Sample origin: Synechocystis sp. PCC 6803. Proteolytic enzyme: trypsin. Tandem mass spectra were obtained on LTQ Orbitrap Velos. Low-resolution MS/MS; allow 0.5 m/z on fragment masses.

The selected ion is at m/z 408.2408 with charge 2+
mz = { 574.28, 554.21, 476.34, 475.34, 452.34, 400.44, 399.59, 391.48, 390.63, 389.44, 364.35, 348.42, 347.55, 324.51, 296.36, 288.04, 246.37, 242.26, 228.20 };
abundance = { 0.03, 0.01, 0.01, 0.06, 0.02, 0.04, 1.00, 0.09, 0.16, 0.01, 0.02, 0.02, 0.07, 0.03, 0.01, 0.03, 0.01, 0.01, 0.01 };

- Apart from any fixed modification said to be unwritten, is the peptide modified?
  Negative.

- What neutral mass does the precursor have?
  The neutral mass is 814.467 Da, from (m/z − 1.00728) × 2.

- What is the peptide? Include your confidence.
  QLVQTAR, probability 98%

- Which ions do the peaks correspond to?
  288.04 is y5^2, 324.51 is b3-NH3, 399.59 is p-H2O^2, 452.34 is b4-NH3, 475.34 is y4, 476.34 is y4+i, 574.28 is y5

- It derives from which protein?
  NAD(P)H-quinone oxidoreductase chain 4-1 (ndhD1, P32421), residues 492 to 498.

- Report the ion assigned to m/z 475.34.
  At m/z 475.34 the ion is y4, which denotes the last 4 residues (QTAR), charge 1+.